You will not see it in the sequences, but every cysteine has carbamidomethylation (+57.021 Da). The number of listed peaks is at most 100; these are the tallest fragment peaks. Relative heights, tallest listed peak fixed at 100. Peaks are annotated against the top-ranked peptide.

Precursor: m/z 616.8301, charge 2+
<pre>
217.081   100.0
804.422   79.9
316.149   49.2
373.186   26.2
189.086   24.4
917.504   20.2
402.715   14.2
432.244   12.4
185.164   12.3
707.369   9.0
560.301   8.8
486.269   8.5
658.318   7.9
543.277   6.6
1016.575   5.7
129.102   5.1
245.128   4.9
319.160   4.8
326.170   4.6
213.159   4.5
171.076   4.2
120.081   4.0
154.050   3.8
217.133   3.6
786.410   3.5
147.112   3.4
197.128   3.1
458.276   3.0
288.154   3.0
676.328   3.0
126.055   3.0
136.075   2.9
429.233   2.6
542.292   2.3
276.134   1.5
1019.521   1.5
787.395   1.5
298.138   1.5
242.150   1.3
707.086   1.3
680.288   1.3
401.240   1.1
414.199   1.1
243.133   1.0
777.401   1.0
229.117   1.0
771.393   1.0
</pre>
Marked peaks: y1 (147.112); y3 (319.160); y4 (432.244); y5 (560.301); y6 (707.369); y7 (804.422); y7 2+ (402.715); y8 (917.504); y9 (1016.575); b2 (217.081); b3 (316.149); b4 (429.233); y1-H2O (129.102); y5-H2O (542.292); y5-NH3 (543.277); y7-H2O (786.410); y7-NH3 (787.395); b3-H2O (298.138); a2 (189.086); a3 (288.154); a4 (401.240); VL-CO internal (185.164); VL internal (213.159); PF-CO internal (217.133); EV internal (229.117); QI internal (242.150); PF internal (245.128); FQ internal (276.134); PFQ internal (373.186); QIGD internal (414.199); LPFQ internal (486.269); PFQIGD internal (658.318); immonium F (120.081)
Top hit: SEVLPFQIGDK (almost certain)
PTMs: none; Molecular formula: C56H89N13O18; Calculated mass: 1231.6449 Da; Matched intensity: 93%; Bonds covered: 8 of 10; From protein: Aspartate--tRNA(Asp/Asn) ligase (aspS, B9L9Y6); Residues the ladder does not order: S1-E2, G9-D10

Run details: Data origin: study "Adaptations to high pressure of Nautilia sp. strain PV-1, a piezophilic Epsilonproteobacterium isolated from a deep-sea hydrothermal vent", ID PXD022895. The sample is from Nautilia sp. PV-1. The sample: strain: PV-1; material: cells; genome: NZ_CP026530. Proteins were digested with trypsin. Instrument of acquisition: Q Exactive HF.